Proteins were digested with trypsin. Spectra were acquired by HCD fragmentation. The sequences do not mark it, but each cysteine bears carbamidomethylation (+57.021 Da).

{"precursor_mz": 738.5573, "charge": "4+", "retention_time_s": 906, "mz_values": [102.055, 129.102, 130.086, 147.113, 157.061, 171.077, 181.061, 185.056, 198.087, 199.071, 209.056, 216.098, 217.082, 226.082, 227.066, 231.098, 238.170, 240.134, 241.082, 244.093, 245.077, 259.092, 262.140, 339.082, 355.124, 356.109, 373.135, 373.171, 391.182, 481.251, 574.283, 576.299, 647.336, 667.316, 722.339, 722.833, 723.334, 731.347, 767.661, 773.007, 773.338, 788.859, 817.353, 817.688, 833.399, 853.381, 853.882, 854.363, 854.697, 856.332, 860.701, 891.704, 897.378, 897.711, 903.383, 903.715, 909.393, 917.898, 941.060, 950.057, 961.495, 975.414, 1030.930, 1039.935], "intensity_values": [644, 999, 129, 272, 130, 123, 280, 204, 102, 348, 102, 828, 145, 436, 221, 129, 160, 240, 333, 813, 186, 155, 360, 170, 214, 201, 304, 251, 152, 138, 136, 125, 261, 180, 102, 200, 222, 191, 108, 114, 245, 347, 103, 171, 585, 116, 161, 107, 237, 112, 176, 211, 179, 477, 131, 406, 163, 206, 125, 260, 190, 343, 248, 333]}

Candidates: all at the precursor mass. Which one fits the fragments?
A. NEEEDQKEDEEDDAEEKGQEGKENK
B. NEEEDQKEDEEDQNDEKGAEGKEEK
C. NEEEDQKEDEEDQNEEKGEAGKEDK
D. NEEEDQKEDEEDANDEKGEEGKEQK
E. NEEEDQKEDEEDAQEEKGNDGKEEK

Answer: C, NEEEDQKEDEEDQNEEKGEAGKEDK.

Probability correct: 0.99
What each peak is: 147.113 (y1), 262.140 (y2), 391.182 (y3), 576.299 (y5), 647.336 (y6), 833.399 (y8), 961.495 (y9), 481.251 (y9^2+), 667.316 (y12^2+), 731.347 (y13^2+), 788.859 (y14^2+), 853.381 (y15^2+), 917.898 (y16^2+), 975.414 (y17^2+), 1039.935 (y18^2+), 817.353 (y21^3+), 903.383 (y23^3+), 244.093 (b2), 373.135 (b3), 129.102 (y1-H2O), 130.086 (y1-NH3), 373.171 (y3-H2O), 722.339 (y13-H2O^2+), 722.833 (y13-NH3^2+), 909.393 (y16-NH3^2+), 1030.930 (y18-H2O^2+), 226.082 (b2-H2O), 227.066 (b2-NH3), 355.124 (b3-H2O), 356.109 (b3-NH3), 856.332 (b7-NH3), 216.098 (a2), 217.082 (internal-ED-CO), 231.098 (internal-EE-CO), 241.082 (internal-EE-H2O), 245.077 (internal-ED), 259.092 (internal-EE), 102.055 (imm. E), 723.334 (y13-NH3^2+ iso1), 817.688 (y21^3+ iso1), 853.882 (y15^2+ iso1), 903.715 (y23^3+ iso1)